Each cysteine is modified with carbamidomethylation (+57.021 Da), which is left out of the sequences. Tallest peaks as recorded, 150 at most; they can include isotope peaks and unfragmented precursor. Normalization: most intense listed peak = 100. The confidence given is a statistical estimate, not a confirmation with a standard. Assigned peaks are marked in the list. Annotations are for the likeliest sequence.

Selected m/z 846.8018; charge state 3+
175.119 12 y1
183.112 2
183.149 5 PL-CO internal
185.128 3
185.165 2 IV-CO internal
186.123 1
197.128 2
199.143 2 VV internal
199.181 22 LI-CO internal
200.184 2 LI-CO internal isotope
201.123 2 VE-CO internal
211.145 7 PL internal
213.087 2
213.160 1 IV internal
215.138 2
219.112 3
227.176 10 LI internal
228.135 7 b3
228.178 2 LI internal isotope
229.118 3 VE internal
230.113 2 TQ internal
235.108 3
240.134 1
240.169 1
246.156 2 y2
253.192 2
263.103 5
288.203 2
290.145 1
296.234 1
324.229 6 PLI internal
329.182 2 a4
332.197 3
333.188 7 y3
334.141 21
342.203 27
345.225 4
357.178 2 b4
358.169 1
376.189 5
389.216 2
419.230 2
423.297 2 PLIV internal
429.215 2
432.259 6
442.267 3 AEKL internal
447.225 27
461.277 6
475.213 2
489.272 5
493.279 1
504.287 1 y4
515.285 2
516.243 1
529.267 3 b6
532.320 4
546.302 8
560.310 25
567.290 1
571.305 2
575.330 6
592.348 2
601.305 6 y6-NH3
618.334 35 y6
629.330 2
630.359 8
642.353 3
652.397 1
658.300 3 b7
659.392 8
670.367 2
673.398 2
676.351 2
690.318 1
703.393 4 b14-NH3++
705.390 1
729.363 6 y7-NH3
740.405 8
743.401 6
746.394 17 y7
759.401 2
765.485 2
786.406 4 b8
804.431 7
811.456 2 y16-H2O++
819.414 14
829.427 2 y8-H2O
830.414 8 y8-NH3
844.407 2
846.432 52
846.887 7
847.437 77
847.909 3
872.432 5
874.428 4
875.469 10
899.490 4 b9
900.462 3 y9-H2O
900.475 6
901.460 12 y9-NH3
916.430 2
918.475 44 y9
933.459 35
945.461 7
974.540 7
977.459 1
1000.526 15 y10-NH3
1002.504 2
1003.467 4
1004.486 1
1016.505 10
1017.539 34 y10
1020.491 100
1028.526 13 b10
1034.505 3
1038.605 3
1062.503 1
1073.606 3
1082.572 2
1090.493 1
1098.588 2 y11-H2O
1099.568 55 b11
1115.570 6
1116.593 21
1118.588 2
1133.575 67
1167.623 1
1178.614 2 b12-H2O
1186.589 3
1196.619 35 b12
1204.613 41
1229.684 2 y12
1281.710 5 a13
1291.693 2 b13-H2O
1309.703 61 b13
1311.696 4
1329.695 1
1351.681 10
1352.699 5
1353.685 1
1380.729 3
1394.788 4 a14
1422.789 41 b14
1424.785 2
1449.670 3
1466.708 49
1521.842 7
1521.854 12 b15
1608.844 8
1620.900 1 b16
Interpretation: GAVETAEKLEAPLIVVATQGGK(carb)SAR
Probability: 90%
Other candidates: -
Mods: carbamylation on K22 | Chemical formula: C109H188N32O37 | Theoretical neutral mass: 2537.3813 Da | Precursor error: +0.9 ppm | Explained intensity: 39% | Bond coverage: 19 of 24 | Measured neutral mass: 2537.384 Da

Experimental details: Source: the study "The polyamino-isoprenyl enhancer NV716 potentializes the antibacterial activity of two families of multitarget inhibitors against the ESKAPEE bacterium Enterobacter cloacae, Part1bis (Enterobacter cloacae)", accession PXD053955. Sample: Enterobacter cloacae. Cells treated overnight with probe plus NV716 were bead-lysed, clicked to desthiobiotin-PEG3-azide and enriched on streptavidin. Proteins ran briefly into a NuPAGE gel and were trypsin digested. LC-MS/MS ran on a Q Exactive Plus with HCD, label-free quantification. The protein sample was treated with trypsin for digestion. Analysis was carried out on Q Exactive Plus. Charge deconvolution was applied to those fragments whose charge was readable.